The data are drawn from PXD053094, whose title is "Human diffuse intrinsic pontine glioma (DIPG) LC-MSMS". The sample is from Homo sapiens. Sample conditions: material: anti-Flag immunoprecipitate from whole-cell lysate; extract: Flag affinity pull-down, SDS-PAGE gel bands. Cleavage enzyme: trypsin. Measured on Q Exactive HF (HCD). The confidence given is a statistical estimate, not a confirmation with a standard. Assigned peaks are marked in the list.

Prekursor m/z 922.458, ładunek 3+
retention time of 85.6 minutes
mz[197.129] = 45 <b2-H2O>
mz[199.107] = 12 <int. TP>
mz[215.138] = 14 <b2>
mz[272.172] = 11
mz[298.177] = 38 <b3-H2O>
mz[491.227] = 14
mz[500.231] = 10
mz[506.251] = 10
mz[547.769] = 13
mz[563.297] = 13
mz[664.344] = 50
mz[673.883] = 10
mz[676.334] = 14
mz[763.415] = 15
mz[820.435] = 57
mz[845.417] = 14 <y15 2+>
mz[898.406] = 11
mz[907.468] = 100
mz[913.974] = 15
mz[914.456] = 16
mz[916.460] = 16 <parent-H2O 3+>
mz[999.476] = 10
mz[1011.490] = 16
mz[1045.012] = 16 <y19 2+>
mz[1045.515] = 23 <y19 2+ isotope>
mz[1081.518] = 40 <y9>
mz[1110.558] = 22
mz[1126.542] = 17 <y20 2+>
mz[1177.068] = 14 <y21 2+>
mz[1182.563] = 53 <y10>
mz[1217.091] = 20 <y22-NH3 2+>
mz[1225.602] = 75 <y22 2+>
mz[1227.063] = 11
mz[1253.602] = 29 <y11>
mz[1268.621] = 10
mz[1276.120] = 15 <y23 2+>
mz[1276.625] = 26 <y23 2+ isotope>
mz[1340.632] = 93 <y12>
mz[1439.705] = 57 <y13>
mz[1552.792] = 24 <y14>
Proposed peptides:
1) LTTPTYGDLNHLVSATM[Carbamidomethyl]SGVTTC[Carbamidomethyl]LR (tentative)